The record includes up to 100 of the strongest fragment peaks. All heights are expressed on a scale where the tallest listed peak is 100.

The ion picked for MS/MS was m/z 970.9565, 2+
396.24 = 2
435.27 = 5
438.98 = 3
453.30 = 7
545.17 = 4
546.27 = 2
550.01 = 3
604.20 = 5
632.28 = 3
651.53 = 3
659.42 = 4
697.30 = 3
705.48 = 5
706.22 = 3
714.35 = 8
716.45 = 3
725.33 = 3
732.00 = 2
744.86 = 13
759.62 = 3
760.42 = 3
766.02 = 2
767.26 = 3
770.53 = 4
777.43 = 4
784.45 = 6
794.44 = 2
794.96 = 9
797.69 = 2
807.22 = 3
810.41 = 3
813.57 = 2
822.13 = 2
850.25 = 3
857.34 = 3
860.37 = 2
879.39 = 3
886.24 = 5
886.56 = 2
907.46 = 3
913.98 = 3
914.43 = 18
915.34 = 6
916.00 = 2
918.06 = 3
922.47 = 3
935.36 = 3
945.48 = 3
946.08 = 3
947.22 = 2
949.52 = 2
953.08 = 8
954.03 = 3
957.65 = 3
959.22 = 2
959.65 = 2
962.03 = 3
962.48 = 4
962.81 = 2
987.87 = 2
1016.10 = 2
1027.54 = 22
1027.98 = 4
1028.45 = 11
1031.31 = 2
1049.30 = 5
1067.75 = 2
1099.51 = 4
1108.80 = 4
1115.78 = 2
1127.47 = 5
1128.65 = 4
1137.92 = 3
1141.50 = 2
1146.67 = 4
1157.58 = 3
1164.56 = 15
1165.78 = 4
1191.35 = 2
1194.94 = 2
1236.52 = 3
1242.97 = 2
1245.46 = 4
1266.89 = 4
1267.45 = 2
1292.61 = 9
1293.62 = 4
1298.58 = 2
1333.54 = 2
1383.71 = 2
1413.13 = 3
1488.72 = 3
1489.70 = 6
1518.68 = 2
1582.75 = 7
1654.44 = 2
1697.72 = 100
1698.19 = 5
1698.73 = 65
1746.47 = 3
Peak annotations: 1027.54 -> y10 | 1164.56 -> y11 | 1292.61 -> y13 | 1488.72 -> y15 | 744.86 -> y15²⁺ | 453.30 -> b3 | 777.43 -> b7 | 914.43 -> b8 | 1582.75 -> b15 | 1697.72 -> b16 | 1146.67 -> y11-H2O | 435.27 -> b3-H2O | 632.28 -> b5-NH3 | 915.34 -> b8 M+1 | 1293.62 -> y13 M+1
Proposed sequence: [Formyl]-YFNPVGAHPSGQIGEDPK
Confidence in the match: probable, 85%
Alternative assignments: something unlisted (unlikely, 15%)
Mods: formylation on the N-terminus | Monoisotopic mass: 1939.9064 Da | Precursor error: -4.1 ppm | Bonds covered: 6 of 17 | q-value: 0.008 | Precursor neutral mass: 1939.898 Da

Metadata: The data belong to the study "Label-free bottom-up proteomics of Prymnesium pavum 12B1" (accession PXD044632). Organism(s): Prymnesium parvum. Conditions of this sample: strain: 12B1; material: lyophilized cell pellet; extract: tryptic peptides (urea/SDS lysate). Protein digestion was performed with trypsin. Peptides were fragmented with CID and the spectra were recorded on Orbitrap Fusion. Fragment m/z values are accurate only to about 0.5.